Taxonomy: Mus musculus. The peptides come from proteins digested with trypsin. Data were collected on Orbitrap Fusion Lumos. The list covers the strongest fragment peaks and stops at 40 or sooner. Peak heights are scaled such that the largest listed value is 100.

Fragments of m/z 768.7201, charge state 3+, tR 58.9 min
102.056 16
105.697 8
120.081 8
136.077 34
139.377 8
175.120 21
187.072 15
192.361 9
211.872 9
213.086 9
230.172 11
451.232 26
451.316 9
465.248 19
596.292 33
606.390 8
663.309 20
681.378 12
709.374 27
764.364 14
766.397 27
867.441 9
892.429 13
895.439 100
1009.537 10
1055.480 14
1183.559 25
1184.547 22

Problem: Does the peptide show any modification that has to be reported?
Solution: Yes, report a TMTpro tag on the N-terminus and carbamidomethylation on C1.

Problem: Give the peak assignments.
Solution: [(175.120, "y1 +R"), (451.232, "y3 +FE"), (663.309, "y5 +PD"), (764.364, "y6 +T"), (892.429, "y7 +Q"), (1055.480, "y8 +Y"), (1183.559, "y10 +GA"), (465.248, "b1 +[TMTpro]-C[Carbamidomethyl]"), (596.292, "b2 +M"), (709.374, "b3 +L"), (766.397, "b4 +G"), (895.439, "b5 +E"), (681.378, "a3"), (867.441, "a5"), (187.072, "GE internal"), (213.086, "PD internal"), (102.056, "imm. E"), (120.081, "imm. F"), (136.077, "imm. Y")]

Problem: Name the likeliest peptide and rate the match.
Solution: [TMTpro]-C[Carbamidomethyl]MLGEILGAYQTPDFER
Match probability: 99%

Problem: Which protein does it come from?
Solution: Myosin phosphatase Rho-interacting protein (Mprip, Q5SWZ5), residues 1548 to 1564.

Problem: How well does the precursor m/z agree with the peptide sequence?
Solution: That is an error of +5.8 ppm, since the calculated m/z is 768.7156.